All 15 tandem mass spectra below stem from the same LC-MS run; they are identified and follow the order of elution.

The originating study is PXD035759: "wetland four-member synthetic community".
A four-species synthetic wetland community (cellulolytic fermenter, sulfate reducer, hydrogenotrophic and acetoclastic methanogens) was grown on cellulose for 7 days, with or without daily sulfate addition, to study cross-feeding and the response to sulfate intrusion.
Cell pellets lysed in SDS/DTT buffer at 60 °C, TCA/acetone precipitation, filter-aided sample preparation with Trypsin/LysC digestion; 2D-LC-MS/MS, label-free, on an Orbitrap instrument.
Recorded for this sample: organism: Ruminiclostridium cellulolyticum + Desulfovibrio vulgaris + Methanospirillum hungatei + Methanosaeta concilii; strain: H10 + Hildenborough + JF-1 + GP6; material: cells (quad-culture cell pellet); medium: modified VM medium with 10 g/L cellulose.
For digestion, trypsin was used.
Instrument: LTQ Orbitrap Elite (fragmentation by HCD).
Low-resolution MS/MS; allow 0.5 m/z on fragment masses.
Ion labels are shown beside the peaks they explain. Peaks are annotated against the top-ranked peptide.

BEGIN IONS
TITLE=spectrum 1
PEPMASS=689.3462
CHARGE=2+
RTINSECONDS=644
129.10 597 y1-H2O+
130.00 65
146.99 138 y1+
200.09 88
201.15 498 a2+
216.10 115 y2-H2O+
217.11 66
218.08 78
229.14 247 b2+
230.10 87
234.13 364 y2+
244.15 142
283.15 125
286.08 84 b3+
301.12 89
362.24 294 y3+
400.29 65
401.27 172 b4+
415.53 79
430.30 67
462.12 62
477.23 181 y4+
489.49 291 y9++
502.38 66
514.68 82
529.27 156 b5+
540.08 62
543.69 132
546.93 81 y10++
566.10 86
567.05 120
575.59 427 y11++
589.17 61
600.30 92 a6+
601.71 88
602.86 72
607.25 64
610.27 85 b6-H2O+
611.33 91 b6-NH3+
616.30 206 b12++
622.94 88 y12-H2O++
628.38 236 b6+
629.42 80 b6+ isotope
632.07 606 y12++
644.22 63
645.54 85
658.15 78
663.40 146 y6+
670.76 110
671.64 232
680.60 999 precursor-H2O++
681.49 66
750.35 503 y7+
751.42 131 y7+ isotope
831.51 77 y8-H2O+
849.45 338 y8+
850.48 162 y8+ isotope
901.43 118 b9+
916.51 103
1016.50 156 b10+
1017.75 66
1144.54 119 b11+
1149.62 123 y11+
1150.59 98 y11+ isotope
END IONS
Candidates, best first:
* DLGDKVSADDKSK [almost certain, 99%]
Mods: none
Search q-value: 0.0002
Observed mass: 1376.678 Da

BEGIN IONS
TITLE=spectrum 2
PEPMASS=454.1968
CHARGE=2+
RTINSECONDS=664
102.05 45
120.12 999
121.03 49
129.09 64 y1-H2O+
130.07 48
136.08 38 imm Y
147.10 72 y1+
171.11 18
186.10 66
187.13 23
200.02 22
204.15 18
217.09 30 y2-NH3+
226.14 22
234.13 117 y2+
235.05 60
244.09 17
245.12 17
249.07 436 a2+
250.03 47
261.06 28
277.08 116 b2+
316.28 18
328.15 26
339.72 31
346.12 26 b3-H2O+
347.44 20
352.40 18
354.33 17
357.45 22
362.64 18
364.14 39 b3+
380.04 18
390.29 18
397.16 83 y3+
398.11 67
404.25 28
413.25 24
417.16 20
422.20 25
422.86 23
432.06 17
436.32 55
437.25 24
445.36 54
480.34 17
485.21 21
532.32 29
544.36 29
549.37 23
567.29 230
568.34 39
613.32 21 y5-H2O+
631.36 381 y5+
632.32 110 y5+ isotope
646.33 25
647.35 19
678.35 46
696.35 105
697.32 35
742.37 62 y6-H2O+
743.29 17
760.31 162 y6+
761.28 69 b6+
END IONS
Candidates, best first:
* FESM[+15.9949]YSK [almost certain, 99%]
Mods: oxidation on M4
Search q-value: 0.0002
Observed mass: 906.379 Da

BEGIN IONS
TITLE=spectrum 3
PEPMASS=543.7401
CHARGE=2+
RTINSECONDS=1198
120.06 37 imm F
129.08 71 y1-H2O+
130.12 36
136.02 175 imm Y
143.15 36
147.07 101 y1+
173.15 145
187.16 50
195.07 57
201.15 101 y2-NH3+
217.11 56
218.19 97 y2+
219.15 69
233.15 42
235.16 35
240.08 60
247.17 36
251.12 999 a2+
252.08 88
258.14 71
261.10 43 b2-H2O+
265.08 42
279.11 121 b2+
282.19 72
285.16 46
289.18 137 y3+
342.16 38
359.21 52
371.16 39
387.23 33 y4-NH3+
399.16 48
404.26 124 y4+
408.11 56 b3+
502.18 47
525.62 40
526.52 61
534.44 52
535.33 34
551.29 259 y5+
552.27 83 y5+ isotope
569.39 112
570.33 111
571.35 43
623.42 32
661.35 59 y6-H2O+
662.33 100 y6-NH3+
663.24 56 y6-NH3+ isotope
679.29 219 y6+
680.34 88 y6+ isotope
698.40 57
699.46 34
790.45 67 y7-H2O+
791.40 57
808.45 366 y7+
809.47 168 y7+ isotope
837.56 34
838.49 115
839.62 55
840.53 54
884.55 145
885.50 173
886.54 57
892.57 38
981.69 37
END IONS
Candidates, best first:
* DYEQFDAAK [almost certain, 99%]
Mods: none
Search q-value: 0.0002
Observed mass: 1085.466 Da

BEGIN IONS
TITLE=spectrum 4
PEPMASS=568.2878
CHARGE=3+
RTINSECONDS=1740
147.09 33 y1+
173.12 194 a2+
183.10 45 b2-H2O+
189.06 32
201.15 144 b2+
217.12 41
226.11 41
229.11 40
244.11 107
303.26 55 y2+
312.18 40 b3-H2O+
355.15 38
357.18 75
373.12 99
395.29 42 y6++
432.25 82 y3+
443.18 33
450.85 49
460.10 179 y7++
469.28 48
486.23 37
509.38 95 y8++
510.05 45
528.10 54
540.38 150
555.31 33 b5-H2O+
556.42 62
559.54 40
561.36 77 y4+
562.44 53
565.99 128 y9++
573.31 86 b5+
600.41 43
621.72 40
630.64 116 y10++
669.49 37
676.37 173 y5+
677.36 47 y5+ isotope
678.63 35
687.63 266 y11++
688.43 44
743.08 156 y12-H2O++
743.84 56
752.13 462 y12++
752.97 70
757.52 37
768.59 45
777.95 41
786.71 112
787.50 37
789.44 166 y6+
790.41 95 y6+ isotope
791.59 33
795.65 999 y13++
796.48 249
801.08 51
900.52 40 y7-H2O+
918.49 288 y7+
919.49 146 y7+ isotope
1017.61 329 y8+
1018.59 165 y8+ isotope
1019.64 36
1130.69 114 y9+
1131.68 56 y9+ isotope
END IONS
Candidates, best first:
* LSENEIVELDEERK [almost certain, 99%]
Mods: none
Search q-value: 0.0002
Observed mass: 1701.842 Da

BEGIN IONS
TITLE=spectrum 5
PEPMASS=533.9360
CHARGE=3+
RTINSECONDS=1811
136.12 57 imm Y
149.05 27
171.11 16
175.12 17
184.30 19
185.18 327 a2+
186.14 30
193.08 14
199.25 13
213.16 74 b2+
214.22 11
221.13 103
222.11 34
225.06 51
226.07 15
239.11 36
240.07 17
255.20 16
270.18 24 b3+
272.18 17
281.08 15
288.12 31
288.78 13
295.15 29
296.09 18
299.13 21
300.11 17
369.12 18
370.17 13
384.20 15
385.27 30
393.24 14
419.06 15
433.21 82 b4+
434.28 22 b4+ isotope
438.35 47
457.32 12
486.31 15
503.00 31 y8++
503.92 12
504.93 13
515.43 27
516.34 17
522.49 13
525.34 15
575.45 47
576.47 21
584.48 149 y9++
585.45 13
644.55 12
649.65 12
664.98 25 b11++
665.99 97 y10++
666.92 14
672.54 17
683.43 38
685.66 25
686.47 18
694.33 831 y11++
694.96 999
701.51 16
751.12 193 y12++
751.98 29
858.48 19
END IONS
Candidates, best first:
* VIGYYEANDRFPR [almost certain, 99%]
Mods: none
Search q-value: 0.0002
Observed mass: 1598.786 Da

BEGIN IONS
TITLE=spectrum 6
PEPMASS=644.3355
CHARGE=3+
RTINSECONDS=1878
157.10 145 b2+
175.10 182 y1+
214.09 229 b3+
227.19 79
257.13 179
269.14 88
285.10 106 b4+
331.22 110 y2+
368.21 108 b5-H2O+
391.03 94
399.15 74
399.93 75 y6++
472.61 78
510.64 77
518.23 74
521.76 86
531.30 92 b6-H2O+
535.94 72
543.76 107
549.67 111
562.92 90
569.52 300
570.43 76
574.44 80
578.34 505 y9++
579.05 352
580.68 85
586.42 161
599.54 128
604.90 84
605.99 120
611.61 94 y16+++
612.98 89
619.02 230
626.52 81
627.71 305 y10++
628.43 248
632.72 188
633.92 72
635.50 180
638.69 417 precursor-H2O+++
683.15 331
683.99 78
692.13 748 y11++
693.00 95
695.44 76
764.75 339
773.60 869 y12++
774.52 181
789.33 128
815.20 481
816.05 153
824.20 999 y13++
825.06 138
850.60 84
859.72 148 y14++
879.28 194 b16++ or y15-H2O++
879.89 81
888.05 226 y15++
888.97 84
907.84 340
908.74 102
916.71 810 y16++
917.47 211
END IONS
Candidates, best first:
* VGGATYQVPMEVRPDRR [almost certain, 99%]
Mods: none
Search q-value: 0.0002
Observed mass: 1929.985 Da

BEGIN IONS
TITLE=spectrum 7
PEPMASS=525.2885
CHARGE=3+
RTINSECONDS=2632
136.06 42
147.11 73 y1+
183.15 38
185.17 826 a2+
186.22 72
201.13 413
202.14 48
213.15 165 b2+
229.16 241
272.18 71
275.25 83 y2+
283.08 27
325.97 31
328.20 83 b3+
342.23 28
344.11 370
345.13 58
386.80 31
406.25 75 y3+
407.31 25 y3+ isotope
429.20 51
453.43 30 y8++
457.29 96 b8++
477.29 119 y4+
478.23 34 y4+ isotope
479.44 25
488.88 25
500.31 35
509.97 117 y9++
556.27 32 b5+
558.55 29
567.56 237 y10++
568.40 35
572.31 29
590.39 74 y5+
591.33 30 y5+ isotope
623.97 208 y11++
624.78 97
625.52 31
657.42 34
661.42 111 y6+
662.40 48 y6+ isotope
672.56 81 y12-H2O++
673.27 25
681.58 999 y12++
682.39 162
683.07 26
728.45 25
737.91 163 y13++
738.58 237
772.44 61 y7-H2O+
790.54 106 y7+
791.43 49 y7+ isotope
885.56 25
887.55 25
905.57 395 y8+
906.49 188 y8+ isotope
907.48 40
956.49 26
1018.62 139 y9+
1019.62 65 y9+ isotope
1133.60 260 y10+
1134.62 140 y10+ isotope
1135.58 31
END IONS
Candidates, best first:
* VIDLDIDEALAMKK [almost certain, 99%]
Mods: none
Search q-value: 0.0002
Observed mass: 1572.844 Da

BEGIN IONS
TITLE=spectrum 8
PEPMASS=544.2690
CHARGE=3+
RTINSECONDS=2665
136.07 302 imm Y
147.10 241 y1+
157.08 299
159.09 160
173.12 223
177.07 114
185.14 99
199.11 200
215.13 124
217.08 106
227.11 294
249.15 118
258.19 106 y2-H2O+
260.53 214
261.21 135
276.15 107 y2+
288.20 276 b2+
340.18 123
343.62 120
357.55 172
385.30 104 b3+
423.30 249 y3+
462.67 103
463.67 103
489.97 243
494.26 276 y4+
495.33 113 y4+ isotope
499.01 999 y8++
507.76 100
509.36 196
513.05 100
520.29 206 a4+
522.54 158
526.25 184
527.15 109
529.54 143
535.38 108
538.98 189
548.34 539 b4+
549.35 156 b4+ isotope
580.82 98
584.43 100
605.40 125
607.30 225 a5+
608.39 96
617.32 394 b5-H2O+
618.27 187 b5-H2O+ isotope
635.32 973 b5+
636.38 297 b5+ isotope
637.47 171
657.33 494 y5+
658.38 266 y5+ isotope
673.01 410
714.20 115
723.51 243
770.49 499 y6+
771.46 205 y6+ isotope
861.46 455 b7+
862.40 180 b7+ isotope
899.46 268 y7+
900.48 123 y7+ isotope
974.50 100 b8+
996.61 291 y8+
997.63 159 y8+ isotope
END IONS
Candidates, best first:
* RMPYSPELYAFEK [almost certain, 99%]
Mods: none
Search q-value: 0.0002
Observed mass: 1629.785 Da

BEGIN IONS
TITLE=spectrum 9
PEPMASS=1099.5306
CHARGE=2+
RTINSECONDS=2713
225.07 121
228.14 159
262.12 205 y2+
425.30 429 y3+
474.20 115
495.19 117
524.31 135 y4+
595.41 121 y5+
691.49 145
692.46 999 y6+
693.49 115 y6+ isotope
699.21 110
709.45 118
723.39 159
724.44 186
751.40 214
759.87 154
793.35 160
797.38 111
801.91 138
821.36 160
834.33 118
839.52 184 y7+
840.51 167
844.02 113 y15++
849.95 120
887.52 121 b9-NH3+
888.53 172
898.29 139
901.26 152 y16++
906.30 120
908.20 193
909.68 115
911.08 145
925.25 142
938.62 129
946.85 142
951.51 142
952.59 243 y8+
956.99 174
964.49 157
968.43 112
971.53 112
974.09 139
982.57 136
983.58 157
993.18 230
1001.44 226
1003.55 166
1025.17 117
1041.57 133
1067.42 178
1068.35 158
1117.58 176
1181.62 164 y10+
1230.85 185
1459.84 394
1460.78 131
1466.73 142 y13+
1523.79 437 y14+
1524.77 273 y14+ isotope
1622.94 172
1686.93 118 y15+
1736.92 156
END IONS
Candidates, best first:
* GLVQNYGGDLNDLM[+15.9949]PAVYSR [almost certain, 99%]
Mods: oxidation on M14
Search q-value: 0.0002
Observed mass: 2197.047 Da

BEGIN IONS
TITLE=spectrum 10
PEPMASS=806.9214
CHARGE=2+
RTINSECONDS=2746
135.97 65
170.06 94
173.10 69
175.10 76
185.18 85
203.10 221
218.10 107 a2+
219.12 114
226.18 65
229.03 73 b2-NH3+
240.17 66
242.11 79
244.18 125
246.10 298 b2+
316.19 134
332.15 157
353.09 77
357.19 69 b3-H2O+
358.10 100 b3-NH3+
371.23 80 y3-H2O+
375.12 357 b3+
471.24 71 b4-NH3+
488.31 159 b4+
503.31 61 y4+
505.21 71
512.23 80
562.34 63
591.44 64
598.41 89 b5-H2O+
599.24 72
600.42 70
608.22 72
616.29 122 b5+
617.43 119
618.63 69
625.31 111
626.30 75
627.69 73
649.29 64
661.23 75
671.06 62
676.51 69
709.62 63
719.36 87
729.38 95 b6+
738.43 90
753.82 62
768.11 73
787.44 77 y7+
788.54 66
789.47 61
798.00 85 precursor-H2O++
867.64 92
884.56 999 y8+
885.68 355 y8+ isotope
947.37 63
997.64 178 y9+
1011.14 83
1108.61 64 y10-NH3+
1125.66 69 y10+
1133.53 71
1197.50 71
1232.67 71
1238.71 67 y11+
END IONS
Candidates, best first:
* NMELQIPGINNEIK [almost certain, 99%]
Mods: none
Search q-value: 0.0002
Observed mass: 1611.828 Da

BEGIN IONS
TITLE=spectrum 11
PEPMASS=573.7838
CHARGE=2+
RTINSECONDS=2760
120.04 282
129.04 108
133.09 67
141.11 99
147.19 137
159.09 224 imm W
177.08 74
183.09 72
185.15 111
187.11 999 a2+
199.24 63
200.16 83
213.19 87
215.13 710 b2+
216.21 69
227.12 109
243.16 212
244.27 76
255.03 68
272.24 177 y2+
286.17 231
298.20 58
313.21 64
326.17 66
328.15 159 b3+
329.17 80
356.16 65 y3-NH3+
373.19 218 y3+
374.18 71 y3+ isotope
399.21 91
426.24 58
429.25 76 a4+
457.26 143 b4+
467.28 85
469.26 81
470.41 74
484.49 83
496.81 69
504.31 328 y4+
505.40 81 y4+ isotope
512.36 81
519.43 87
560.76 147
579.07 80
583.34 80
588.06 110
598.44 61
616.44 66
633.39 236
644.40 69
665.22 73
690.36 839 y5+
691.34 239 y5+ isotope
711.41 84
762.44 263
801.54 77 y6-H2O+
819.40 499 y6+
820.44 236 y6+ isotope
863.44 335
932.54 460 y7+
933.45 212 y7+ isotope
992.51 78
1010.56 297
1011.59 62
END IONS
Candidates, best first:
* DVLEWMTPR [almost certain, 99%]
Mods: none
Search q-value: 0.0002
Observed mass: 1145.553 Da

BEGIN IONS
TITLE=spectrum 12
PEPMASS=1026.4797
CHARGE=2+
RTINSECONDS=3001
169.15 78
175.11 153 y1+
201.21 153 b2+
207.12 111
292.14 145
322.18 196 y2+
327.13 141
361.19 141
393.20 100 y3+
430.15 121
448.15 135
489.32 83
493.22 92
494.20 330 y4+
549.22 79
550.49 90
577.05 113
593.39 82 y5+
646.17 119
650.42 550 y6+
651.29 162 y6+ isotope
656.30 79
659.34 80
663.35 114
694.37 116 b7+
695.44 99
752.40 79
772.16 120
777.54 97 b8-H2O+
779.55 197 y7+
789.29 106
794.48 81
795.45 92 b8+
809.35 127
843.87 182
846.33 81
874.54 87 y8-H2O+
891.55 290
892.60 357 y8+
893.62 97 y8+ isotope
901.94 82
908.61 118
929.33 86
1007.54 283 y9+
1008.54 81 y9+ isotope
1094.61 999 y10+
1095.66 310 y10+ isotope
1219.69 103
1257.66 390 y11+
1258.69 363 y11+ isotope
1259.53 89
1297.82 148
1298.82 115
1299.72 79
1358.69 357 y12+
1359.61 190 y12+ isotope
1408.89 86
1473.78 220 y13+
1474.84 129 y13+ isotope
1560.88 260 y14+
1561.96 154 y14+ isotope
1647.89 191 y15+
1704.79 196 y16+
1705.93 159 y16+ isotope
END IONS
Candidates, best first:
* ISFGSSDTYSDLEGVTAFR [almost certain, 99%]
Mods: none
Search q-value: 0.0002
Observed mass: 2050.945 Da

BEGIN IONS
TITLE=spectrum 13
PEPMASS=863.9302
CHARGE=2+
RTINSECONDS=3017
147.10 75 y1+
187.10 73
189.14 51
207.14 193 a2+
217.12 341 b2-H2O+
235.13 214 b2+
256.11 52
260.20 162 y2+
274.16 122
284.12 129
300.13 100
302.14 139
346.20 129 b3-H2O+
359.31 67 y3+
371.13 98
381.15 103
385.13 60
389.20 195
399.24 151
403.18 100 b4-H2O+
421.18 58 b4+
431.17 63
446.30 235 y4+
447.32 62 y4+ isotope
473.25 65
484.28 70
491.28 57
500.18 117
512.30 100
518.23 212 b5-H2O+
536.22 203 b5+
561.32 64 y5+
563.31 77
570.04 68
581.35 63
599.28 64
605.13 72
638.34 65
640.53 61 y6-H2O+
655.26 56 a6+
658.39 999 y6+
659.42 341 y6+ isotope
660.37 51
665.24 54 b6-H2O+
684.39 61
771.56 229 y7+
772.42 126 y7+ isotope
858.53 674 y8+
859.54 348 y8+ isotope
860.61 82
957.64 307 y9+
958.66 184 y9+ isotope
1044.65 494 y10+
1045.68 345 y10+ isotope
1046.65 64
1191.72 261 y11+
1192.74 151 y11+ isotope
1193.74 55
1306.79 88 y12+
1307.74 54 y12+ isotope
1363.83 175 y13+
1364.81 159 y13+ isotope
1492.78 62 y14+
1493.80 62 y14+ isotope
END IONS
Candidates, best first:
* FSEGDFSVSLPDSVLK [almost certain, 99%]
Mods: none
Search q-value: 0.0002
Observed mass: 1725.846 Da

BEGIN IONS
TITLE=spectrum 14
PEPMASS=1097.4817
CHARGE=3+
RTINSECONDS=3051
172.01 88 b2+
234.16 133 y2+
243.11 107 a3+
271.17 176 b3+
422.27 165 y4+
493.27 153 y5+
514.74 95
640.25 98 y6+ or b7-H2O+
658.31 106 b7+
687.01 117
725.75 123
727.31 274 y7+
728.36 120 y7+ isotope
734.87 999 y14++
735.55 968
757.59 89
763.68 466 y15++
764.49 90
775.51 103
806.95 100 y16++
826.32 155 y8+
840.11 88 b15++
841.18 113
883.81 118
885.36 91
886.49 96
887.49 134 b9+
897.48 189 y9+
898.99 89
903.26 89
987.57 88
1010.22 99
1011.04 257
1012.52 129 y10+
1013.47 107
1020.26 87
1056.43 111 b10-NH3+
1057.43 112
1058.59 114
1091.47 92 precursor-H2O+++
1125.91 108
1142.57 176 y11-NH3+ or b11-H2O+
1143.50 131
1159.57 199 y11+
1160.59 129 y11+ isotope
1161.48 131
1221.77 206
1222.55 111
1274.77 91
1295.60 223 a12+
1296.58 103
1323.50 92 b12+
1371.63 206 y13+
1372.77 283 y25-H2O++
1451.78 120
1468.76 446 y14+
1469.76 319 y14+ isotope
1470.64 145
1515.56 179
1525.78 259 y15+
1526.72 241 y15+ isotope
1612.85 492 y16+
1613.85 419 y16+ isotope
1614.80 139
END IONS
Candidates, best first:
* NGVGSNENDWSYQNISGPPDFDAVSFAGMSK [almost certain, 99%]
Mods: none
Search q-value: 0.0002
Observed mass: 3289.423 Da

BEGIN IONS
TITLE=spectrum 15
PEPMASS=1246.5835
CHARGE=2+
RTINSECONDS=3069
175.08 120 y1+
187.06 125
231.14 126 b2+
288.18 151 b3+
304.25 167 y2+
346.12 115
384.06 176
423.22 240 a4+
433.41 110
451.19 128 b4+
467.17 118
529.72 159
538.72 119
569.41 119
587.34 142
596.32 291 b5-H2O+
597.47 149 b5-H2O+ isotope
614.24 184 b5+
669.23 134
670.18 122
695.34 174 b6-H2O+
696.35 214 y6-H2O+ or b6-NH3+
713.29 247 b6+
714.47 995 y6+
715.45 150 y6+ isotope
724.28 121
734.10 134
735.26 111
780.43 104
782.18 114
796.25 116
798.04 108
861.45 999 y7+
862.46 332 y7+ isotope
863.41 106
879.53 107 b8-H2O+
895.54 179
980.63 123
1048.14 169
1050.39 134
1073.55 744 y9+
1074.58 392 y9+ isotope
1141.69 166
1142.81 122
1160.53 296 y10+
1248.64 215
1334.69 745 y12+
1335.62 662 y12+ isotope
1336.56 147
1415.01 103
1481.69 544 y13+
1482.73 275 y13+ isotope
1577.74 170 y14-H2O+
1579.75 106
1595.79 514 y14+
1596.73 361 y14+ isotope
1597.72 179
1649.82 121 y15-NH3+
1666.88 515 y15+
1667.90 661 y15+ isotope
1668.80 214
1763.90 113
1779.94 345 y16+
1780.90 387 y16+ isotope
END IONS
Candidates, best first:
* TEGYYVLANFSSSPDFPAELER [almost certain, 99%]
Mods: none
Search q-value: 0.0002
Observed mass: 2491.152 Da